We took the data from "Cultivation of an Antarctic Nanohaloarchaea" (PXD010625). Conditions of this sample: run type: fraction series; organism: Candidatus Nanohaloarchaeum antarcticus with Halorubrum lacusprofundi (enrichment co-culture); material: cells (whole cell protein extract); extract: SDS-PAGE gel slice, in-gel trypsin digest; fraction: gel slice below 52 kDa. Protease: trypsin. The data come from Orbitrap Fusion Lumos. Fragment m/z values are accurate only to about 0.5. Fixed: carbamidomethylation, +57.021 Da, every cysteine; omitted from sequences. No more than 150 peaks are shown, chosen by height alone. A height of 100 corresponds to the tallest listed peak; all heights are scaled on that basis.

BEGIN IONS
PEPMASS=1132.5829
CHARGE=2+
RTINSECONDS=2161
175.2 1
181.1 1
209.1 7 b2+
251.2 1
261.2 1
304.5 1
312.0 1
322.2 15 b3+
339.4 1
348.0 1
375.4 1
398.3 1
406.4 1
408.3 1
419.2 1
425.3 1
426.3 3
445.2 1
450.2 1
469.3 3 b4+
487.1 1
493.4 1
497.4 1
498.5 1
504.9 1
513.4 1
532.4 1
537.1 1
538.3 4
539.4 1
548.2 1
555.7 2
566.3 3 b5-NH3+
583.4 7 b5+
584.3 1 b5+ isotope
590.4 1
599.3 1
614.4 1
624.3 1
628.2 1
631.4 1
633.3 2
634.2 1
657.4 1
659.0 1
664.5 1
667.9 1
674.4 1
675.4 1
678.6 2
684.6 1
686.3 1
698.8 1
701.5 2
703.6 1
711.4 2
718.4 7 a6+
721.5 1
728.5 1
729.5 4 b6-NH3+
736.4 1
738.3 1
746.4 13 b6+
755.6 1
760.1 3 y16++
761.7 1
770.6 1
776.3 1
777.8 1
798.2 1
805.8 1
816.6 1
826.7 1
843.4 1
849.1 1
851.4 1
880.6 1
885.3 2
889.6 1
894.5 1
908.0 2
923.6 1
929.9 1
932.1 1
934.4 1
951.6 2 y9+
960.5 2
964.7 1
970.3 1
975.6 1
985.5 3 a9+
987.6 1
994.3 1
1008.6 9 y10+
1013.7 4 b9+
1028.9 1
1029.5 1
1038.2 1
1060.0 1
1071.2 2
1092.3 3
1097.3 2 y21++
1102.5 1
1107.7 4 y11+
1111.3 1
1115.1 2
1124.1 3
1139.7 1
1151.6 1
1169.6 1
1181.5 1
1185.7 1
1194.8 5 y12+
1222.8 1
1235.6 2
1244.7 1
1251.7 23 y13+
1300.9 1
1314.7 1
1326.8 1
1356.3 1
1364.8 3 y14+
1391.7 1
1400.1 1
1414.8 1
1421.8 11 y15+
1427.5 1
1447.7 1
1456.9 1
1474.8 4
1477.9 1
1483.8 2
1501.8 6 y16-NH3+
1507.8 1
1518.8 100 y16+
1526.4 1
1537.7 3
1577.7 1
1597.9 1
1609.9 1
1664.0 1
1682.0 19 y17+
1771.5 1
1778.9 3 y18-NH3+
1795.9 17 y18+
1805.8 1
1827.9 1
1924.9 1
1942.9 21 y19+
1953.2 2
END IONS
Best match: AHLFNYPGIGSVGGSEFLATAR [90%]
Modifications: none; Mass error: +5.6 ppm; Matched intensity: 67%; Cleavages seen: 13 of 21; Order not shown by the fragments: G14-R22